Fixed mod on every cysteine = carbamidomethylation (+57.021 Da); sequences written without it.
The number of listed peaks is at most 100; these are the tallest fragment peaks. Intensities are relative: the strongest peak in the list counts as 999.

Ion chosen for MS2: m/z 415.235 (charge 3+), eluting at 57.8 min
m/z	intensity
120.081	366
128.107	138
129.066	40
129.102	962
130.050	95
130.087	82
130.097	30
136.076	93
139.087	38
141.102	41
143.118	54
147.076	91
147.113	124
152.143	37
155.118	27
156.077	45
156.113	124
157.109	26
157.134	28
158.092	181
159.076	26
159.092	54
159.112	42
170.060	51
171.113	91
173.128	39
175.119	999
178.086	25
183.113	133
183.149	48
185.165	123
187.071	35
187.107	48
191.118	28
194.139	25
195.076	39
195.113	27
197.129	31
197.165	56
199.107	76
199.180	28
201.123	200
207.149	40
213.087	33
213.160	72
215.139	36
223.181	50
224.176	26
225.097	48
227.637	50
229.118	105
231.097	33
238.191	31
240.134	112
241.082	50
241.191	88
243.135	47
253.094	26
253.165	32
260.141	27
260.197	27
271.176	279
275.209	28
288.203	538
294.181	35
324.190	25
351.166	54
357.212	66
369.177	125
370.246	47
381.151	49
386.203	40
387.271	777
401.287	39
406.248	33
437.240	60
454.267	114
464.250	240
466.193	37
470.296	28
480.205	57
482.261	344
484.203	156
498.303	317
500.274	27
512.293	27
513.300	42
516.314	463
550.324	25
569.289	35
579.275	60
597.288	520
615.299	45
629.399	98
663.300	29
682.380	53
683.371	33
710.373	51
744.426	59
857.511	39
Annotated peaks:
175.119  y1 +R
288.203  y2 +L
387.271  y3 +V
194.139  y3^2+
516.314  y4 +E
629.399  y5 +L
744.426  y6 +D
857.511  y7 +I
500.274  b4
615.299  b5 +D
157.109  y1-18
158.092  y1-17
271.176  y2-17
370.246  y3-17
498.303  y4-18
241.082  b2-18
369.177  b3-18
482.261  b4-18
597.288  b5-18
710.373  b6-18
231.097  a2
185.165  int(VL-28)
201.123  int(ID-28)
213.160  int(VL)
215.139  int(LE-28)
229.118  int(ID)
243.135  int(LE)
357.212  int(KID)
470.296  int(KIDL)
ID: EEKIDLEVLR
ID confidence: 99%
Molecular formula: C54H94N14O19 | Explained intensity: 53% | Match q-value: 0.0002 | Organism: Treponema denticola | Observed mass: 1242.683 Da | Residues whose order the peaks leave open: E1-K3

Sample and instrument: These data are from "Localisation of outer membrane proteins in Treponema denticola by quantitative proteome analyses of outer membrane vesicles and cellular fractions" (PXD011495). The material is from Treponema denticola ATCC 35405. Sample conditions: strain: ATCC 35405. Digestion protease: trypsin. Note that the instrument was Q Exactive.